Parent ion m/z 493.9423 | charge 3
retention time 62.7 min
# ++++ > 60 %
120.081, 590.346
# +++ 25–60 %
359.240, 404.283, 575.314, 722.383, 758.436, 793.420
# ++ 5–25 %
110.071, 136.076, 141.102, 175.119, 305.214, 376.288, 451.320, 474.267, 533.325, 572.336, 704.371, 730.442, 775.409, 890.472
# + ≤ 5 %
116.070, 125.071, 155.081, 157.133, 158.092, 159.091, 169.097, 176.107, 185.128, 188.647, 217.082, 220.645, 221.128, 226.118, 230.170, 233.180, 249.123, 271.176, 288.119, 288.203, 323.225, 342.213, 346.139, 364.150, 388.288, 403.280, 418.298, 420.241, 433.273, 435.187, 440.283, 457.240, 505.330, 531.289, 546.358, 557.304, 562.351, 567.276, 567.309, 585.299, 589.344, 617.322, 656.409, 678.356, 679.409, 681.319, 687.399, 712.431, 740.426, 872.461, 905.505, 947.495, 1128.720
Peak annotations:
* 175.119 = y(1)
* 288.203 = y(2)
* 359.240 = y(3)
* 474.267 = y(4)
* 575.314 = y(5)
* 722.383 = y(6)
* 793.420 = y(7)
* 890.472 = y(8)
* 947.495 = y(9)
* 404.283 = b(1)
* 533.325 = b(2)
* 590.346 = b(3)
* 687.399 = b(4)
* 758.436 = b(5)
* 905.505 = b(6)
* 158.092 = y(1)-NH3
* 271.176 = y(2)-NH3
* 342.213 = y(3)-NH3
* 457.240 = y(4)-NH3
* 557.304 = y(5)-H2O
* 704.371 = y(6)-H2O
* 775.409 = y(7)-H2O
* 872.461 = y(8)-H2O
* 572.336 = b(3)-H2O
* 740.426 = b(5)-H2O
* 376.288 = a(1)
* 505.330 = a(2)
* 562.351 = a(3)
* 730.442 = a(5)
* 141.102 = PA-CO internal
* 155.081 = GP internal
* 157.133 = AI-CO internal
* 169.097 = PA internal
* 185.128 = AI internal
* 217.082 = TD internal
* 221.128 = FT-CO internal
* 226.118 = GPA internal
* 249.123 = FT internal
* 288.119 = TDA internal
* 346.139 = FTD-H2O internal
* 364.150 = FTD internal
* 435.187 = AFTD internal
* 120.081 = imm. F
* 305.214 = intact tag
Call: [TMTpro]-VEGPAFTDAIR [secure, 99%]
Mods: a TMTpro tag on the N-terminus | Elemental formula: C60[13C]7H107N15[15N]2O20 | Calculated monoisotopic mass: 1478.8054 Da | Mass error: -0.2 ppm | Matched intensity: 88% | Source protein: Protein Niban 2 (Niban2, B4F7E8) | Residues: 204-214 | Protein's organism: Rattus norvegicus

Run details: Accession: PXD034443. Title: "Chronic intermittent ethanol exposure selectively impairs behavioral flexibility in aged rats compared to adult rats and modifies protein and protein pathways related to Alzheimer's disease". Sample from Rattus norvegicus. Sample details: material: hippocampus; time: young adult (8 weeks old at start); tmt mix: ethanol gavage and water gavage rats; fraction: 21. Protease: trypsin. For these measurements the instrument was Q Exactive HF.